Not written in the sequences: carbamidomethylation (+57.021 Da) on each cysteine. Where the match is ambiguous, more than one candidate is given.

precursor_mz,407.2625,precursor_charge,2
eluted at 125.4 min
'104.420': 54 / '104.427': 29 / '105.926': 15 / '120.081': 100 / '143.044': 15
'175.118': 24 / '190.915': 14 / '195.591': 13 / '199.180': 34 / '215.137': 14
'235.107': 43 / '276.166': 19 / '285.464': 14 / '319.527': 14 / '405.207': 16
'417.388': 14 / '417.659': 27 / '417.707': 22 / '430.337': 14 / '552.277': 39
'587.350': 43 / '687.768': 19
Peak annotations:
587.350	y(5)
199.180	a(2)
175.118	y(1)
Sequences that fit:
  LLELAVR	90%
Molecular formula: C37H68N10O10 | Precursor mass error: -1.9 ppm | Cleavages seen: 2 of 6 | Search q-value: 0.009 | Source protein: Probable potassium transport system protein Kup (kup, Q7WKW8) | Order not shown by the fragments: E3-V6

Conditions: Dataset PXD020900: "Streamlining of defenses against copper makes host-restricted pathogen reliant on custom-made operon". Species sampled: Bordetella bronchiseptica. Protease used: trypsin. The measurements were made on Q Exactive.